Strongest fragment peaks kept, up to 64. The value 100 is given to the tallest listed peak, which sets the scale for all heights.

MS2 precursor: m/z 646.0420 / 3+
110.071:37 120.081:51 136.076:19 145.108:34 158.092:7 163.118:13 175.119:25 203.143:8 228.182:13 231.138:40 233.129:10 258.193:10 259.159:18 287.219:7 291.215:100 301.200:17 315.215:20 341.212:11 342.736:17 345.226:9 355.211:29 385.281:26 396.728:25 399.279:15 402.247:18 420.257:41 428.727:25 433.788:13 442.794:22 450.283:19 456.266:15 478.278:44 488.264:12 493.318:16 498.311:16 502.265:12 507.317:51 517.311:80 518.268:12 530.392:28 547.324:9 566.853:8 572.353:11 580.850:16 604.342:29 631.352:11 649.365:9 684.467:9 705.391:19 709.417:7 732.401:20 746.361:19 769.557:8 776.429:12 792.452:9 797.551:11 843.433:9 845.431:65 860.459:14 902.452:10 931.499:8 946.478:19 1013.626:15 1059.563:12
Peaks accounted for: 120.081: Imm-F | 145.108: cleaved tag | 258.193: b1 | 259.159: y3++ | 291.215: y1 | 342.736: b4++ | 399.279: b5++ | 402.247: y2-H2O | 420.257: y2 | 433.788: b6-H2O++ | 442.794: b6++ | 498.311: b7-H2O++ | 507.317: b7++ | 517.311: y3 | 530.392: b2 | 580.850: b8++ | 604.342: y4 | 684.467: b4 | 705.391: y5 | 769.557: a5 | 776.429: y6 | 797.551: b5 | 1013.626: b7
Best candidate: [iTRAQ4plex]-IK[iTRAQ4plex]PGISEFATSPEK[iTRAQ4plex] (99%)
Modified residues: an iTRAQ 4-plex tag on the N-terminus, an iTRAQ 4-plex tag on K2 and an iTRAQ 4-plex tag on K14
Explained intensity: 47%
Bond coverage: 12 of 13
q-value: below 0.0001
Measured neutral mass: 1935.104 Da
Residues the ladder does not order: P3-G4

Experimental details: Source organism: Mus musculus. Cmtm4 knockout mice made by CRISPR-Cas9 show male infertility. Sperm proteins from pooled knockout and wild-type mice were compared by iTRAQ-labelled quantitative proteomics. Conditions of this sample: material: sperm; itraq mix: Cmtm4 knockout and wild type. Protein digestion was performed with trypsin. MS used: Q Exactive.